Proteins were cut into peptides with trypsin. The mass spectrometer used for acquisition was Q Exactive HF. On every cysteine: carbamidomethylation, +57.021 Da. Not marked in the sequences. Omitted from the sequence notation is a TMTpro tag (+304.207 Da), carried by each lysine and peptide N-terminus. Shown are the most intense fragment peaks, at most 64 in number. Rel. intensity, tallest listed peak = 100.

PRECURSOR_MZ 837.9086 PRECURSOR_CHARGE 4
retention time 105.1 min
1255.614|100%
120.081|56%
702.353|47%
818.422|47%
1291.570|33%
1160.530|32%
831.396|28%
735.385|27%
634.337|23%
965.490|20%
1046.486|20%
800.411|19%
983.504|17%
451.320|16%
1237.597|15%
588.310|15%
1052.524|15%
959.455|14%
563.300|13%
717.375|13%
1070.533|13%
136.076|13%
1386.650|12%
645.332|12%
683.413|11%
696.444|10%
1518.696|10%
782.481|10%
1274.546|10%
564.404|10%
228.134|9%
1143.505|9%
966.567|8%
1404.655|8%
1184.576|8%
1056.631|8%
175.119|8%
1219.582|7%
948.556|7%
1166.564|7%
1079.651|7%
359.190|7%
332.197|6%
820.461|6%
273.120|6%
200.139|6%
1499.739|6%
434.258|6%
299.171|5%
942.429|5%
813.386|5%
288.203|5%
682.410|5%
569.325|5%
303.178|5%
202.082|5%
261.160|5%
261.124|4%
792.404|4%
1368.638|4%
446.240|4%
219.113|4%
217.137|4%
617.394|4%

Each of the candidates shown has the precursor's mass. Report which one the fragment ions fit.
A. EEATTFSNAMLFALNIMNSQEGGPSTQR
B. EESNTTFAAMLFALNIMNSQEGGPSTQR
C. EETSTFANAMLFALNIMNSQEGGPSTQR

Candidate A, EEATTFSNAMLFALNIMNSQEGGPSTQR.

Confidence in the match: 0.99
Peak labels: imm. F (120.081) | y1 (175.119) | LN-28 internal (200.139) | SN internal (202.082) | FA internal (219.113) | LN internal (228.134) | LF internal (261.160) | SNA internal (273.120) | ALN internal (299.171) | y2 (303.178) | LFA internal (332.197) | b1 (434.258) | FALN internal (446.240) | b2 (563.300) | y5 (588.310) | b3 (634.337) | y6 (645.332) | y7 (702.353) | b4-18 (717.375) | b4 (735.385) | y8-18 (813.386) | b5-18 (818.422) | y8 (831.396) | y9-17 (942.429) | y9 (959.455) | b6-18 (965.490) | b6 (983.504) | y10 (1046.486) | b7-18 (1052.524) | b7 (1070.533) | y11-17 (1143.505) | y11 (1160.530) | b8-18 (1166.564) | b8 (1184.576) | b9-18 (1237.597) | b9 (1255.614) | y12-17 (1274.546) | y12 (1291.570) | b10-18 (1368.638) | b10 (1386.650) | y13 (1404.655) | b11 (1499.739) | y14 (1518.696)